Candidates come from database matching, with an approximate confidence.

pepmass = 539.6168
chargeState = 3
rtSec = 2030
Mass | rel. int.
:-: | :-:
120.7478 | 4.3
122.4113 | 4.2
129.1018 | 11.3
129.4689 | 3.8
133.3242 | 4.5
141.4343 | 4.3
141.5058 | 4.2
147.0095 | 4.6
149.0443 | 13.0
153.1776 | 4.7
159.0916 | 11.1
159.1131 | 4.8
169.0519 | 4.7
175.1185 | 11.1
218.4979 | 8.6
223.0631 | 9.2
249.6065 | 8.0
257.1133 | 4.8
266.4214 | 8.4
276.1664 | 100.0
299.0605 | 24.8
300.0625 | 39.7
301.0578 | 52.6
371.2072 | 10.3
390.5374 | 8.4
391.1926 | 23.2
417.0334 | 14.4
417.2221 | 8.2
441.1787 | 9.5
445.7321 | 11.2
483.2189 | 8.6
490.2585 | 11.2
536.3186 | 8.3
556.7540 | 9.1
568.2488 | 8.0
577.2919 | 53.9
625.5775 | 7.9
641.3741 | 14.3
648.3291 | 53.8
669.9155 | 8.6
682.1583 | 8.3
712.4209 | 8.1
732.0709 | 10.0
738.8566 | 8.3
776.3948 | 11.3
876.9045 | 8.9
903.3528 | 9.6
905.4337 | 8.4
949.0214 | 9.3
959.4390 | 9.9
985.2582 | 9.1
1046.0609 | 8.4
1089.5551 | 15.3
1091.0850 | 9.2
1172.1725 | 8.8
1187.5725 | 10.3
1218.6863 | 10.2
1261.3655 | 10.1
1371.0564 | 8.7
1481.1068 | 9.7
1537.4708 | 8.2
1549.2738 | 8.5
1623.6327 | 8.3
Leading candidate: VNKWLAEQASVDTR, 0.99
Elemental formula: C70H113N21O23; Matched intensity: 41%; Bond coverage: 10 of 13; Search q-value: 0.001; Order not shown by the fragments: V1-W4
Fragment assignments:
175.1185,y1
276.1664,y2
391.1926,y3
490.2585,y4
577.2919,y5
648.3291,y6
776.3948,y7
905.4337,y8
1089.5551,y10
641.3741,b5
712.4209,b6
959.4390,y9-NH3
371.2072,int. WLA
159.0916,immonium W

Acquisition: Proteolysis: trypsin. For these measurements the instrument was Orbitrap Fusion.